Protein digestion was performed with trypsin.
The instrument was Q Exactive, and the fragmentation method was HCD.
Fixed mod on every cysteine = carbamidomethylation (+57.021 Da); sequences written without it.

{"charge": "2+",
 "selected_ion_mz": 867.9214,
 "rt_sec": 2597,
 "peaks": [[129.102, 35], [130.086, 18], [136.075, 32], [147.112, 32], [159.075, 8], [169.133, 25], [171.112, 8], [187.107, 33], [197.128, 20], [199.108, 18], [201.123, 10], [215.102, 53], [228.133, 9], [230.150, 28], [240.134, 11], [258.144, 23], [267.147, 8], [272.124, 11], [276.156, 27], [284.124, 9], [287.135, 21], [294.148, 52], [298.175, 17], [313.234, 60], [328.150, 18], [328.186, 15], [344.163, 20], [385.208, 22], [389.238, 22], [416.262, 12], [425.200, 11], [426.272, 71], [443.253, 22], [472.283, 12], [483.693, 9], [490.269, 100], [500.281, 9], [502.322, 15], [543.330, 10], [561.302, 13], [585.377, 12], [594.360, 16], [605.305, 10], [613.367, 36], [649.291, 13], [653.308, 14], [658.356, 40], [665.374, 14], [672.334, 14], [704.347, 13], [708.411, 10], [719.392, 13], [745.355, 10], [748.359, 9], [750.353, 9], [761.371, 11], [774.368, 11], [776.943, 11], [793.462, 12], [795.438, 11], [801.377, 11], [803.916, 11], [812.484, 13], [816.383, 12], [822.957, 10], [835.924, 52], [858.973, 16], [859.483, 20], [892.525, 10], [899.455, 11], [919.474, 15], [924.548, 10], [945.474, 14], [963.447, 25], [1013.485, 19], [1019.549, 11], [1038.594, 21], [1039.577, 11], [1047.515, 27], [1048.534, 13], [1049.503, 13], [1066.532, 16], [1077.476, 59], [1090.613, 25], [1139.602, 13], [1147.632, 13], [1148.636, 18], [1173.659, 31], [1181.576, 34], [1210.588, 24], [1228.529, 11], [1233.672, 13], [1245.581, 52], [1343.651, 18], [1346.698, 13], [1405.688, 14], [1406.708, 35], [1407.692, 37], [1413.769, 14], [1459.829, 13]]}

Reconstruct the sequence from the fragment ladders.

Neutral mass 1733.828 Da (precursor m/z 867.9214, 2+).

y series | from C-terminus | start H2O + H+ (19.018):
y1 147.112: +128.094 = K
y2 294.148: +147.036 = M(+15.99)
y4 490.269: +196.121 = a gap that could be P + V
y5 561.302: +71.033 = A
y6 658.356: +97.054 = P
y8 919.474: +261.118 = a gap that could be F + N
y9 1066.532: +147.058 = F
Subtracting the last y ion from MH+: 668.30 = a stretch that the mass alone does not identify

From the N-terminus, the b series, with one proton (1.007) as its origin:
b2 215.102: +214.095 = a gap that could be D + V
b3 328.186: +113.084 = L/I
b4 385.208: +57.022 = G
b 816.383: +431.175 = a stretch that the mass alone does not identify
b 963.447: +147.064 = F
b 1077.476: +114.029 = N
b 1245.581: +168.105 = a gap that could be A + P

Joining the ladders at b 385.208 and y 1066.532: 284.10 = a gap that could be H + M(+15.99)

Together the steps give [214.095]LG[284.10]FFNPA[196.121]M[+15.9949]K, with each open stretch written as its mass. Each L may be isoleucine.

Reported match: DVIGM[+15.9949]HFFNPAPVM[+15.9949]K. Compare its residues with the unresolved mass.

- DV: calculated 214.095, observed 214.095
- M[+15.9949]H: calculated 284.094, observed 284.10
- PV: calculated 196.121, observed 196.121
Its calculated mass is 1733.827 Da, and the precursor gives 1733.828.

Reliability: secure, 99%
Fragment matches:
* 147.11 = y1
* 294.15 = y2
* 490.27 = y4
* 561.30 = y5
* 658.36 = y6
* 919.47 = y8
* 1066.53 = y9
* 215.10 = b2
* 328.19 = b3
* 385.21 = b4
* 816.38 = b7
* 963.45 = b8
* 1077.48 = b9
* 1245.58 = b11
* 129.10 = y1-18
* 130.09 = y1-17
* 230.15 = y2-64
* 426.27 = y4-64
* 594.36 = y6-64
* 1049.50 = y9-17
* 1139.60 = y10-64
* 1343.65 = y12-64
* 605.31 = b6-64
* 1013.49 = b9-64
* 1181.58 = b11-64
* 1228.53 = b11-17
* 187.11 = a2
* 835.92 = parent-64(2+)
* 344.16 = internal PVM[+15.9949]